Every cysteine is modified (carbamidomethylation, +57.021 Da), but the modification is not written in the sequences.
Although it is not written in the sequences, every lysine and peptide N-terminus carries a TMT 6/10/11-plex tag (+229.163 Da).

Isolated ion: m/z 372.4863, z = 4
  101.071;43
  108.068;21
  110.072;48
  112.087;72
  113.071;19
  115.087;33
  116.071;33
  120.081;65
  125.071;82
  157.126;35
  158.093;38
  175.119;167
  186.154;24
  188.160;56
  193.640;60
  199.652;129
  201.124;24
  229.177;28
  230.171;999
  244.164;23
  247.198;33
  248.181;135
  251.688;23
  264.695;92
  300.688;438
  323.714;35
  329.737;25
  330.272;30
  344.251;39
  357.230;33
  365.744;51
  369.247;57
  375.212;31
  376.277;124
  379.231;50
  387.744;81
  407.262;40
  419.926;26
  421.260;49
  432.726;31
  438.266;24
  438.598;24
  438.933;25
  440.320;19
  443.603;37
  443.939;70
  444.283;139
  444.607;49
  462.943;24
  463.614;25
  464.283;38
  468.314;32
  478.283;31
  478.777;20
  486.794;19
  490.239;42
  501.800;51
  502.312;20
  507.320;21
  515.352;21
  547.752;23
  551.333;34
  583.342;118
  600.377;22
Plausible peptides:
  RVDIQNKR (confidence 99%)
Calculated monoisotopic mass: 1485.9145 Da
Precursor mass error: +1.0 ppm
Cleavages seen: 7 of 7
Protein: Transcriptional activator protein Pur-alpha (Pura, P42669)
Location: 64-71
Taxon: Mus musculus
Neutral mass: 1485.916 Da
Residues the ladder does not order: none
Annotated peaks: 101.071 -> Q immonium; 112.087 -> R-NH3 immonium; 158.093 -> y1-NH3; 175.119 -> y1; 193.640 -> b1++; 230.171 -> whole tag; 300.688 -> b3++; 323.714 -> y3++; 357.230 -> b4++; 379.231 -> y4-NH3++; 387.744 -> y4++; 421.260 -> b5++; 444.283 -> y5++; 468.314 -> b2-NH3; 478.283 -> b6++; 501.800 -> y6++; 515.352 -> y2-NH3; 551.333 -> y7++; 583.342 -> b3-NH3

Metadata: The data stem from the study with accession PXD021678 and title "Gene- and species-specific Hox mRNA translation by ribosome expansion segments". Derived from Mus musculus. The study asks how a stem-loop in the 5' UTR of mouse Hoxa9 mRNA recruits ribosomes through rRNA expansion segment ES9S. RNA-protein complexes were pulled down with 4xS1m-aptamer fusion RNAs (Hoxa9 elements P3 and P4 in C3H/10T1/2 cell lysate; Hoxa9 IRES180 and an unrelated viral IRES in E11.5 embryo lysate) against an aptamer-only control, and quantified by TMT 6plex. The sample: strain: C3H/10T1/2; material: cell lysate; extract: 4xS1m aptamer RNA pulldown, RNase A eluate. Proteolysis was carried out with trypsin. Acquired on LTQ Orbitrap Elite with HCD.